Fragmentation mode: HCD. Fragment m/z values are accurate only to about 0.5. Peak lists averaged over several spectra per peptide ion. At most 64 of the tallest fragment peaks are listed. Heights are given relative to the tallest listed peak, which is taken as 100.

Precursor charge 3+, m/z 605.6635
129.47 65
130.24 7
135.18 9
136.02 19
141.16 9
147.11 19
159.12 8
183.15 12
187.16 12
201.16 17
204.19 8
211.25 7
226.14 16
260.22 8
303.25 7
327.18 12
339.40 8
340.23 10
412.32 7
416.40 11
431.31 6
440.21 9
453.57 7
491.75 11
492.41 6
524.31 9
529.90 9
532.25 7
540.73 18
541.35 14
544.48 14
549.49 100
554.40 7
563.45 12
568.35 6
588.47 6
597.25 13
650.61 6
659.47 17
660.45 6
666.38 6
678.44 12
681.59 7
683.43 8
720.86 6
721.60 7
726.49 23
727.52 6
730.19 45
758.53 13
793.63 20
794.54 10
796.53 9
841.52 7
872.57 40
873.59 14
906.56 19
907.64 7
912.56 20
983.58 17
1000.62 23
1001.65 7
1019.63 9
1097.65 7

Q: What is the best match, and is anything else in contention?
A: DIKPDNLLLDHSGHLK
Certainty: 0.99

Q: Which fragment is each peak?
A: 730.19 is y13(2+), 906.56 is y8, 147.11 is y1, 201.16 is a2, 541.35 is y5, 678.44 is y6, 416.40 is y11(3+), 1019.63 is y9, 796.53 is b7, 524.31 is y5-NH3, 529.90 is y14(3+), 260.22 is y2, 683.43 is b6, 907.64 is y8 iso1, 211.25 is b2-H2O, 841.52 is y15-H2O(2+), 666.38 is b6-NH3

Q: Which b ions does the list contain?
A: b6 and b7.